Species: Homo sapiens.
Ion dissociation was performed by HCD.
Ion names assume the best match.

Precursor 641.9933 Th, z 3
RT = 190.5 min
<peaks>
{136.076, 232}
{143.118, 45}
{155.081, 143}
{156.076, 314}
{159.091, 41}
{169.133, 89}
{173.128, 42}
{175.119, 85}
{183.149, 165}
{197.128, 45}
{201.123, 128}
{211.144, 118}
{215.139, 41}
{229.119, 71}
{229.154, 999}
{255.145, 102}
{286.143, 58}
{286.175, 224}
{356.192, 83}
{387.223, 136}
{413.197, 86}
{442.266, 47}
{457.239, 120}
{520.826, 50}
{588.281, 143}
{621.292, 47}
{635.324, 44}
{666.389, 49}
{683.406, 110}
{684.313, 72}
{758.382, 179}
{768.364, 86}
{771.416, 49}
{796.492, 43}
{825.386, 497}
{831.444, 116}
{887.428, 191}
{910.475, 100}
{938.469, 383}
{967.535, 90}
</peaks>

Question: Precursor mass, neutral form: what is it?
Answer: Neutral mass: 1922.958 Da; formula: (m/z − 1.00728) × 3.

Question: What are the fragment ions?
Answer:
y1	156.076
y2	255.145
y3	356.192
y4	457.239
y4^2	229.119
y5	588.281
y7	758.382
y8	887.428
b5	621.292
b6	768.364
b7	825.386
b7^2	413.197
b8	938.469
a8	910.475
int(TV-28)	173.128
int(TV)	201.123

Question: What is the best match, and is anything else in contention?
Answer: [+42.0106]-VIHDNFGIVEGLMTTVH, confident

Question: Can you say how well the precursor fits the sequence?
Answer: +1.1 ppm, based on a calculated m/z of 641.9926.

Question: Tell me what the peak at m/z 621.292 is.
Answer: m/z 621.292 is b5: the first 5 residues (VIHDN), charge 1+.

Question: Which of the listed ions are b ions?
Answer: b5, b6, b7 and b8.